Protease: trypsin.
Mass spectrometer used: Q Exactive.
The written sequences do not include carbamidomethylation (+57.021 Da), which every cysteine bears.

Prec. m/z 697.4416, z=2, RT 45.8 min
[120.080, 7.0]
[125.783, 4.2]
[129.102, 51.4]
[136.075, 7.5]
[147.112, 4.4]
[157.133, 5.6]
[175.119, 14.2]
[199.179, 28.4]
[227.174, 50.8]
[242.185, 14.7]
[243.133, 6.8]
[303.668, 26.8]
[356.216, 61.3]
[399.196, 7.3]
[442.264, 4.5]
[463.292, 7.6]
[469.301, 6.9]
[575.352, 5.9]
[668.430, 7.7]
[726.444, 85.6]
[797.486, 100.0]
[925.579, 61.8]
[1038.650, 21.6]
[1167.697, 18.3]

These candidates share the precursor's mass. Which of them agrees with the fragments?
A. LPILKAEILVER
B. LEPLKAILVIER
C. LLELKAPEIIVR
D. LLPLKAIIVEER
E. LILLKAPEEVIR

Best fit: C

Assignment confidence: 0.99
Interpreted peaks:
y1+ 175.119
a2+ 199.179
b2+ 227.174
int. LK 242.185
int. LE 243.133
b3+ 356.216
int. ELKA 442.264
y8++ 463.292
b4+ 469.301
y10-H2O++ 575.352
b6+ 668.430
y6+ 726.444
y7+ 797.486
y8+ 925.579
y9+ 1038.650
y10+ 1167.697